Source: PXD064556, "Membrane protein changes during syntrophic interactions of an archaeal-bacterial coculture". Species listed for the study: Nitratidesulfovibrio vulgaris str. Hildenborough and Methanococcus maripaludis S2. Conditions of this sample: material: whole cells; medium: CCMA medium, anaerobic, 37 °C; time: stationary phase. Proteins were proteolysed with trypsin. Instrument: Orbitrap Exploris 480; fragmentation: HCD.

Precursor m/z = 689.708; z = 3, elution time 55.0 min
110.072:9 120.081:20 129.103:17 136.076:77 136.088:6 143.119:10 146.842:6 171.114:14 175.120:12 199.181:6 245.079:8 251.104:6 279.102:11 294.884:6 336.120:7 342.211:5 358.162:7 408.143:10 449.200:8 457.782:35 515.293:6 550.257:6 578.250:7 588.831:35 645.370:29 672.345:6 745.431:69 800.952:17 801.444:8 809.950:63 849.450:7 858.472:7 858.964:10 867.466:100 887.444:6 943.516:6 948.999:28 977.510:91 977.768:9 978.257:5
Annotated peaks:
ion	m/z
y1+	175.120
y9++	457.782
y10++	515.293
y11++	588.831
y12++	645.370
y14++	745.431
y15++	809.950
y16++	867.466
y17++	948.999
y18++	977.510
b2+	171.114
b4+	449.200
b5+	578.250
y15-H2O++	800.952
y15-NH3++	801.444
a2+	143.119
a5+	550.257
internal-DE	245.079
internal-GYD	336.120
internal-DEL	358.162
internal-YDE	408.143
immonium F	120.081
immonium Y	136.076
Proposed peptide: LGYDELSIFDAVAAALSRR - near certain
Mods: none; Calculated mass: 2066.0797 Da; Intensity explained: 84%; Bond coverage: 10 of 18; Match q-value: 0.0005; From protein: Capsule polysaccharide biosynthesis protein (DVU_3000, Q726V6); Species: Nitratidesulfovibrio vulgaris; Precursor neutral mass: 2066.102 Da